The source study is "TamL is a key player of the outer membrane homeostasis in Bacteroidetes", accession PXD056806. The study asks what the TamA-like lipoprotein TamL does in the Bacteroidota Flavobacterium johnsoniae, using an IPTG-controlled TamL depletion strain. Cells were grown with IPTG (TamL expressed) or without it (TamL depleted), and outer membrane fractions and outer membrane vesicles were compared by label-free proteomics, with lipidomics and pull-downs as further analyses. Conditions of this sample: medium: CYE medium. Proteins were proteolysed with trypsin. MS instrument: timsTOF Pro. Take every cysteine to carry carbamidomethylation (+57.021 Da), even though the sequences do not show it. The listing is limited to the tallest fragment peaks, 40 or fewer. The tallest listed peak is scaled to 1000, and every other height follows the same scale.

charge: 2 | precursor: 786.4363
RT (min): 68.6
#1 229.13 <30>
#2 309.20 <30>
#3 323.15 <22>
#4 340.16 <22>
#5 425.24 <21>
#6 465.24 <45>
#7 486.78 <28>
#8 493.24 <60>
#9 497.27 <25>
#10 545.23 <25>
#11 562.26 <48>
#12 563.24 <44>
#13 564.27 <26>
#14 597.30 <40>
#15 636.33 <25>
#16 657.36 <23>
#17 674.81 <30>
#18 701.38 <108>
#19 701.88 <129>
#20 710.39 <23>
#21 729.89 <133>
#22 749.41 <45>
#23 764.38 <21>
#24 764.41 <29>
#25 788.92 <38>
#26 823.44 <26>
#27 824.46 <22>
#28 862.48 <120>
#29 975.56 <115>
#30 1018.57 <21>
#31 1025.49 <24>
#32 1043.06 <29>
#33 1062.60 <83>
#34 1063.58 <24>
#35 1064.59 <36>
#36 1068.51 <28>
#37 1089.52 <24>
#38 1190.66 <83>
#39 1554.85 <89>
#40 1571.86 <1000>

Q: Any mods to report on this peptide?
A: No, none.

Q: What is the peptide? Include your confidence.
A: IGPNQSLICTVTLR (high)

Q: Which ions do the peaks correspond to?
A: y6+ = 749.41; y7+ = 862.48; y8+ = 975.56; y9+ = 1062.60; y10+ = 1190.66; y12++ = 701.38; y13++ = 729.89; b6+ = 597.30; b7+ = 710.39; b5-NH3+ = 493.24; precursor+ = 1571.86; y12++ isotope = 701.88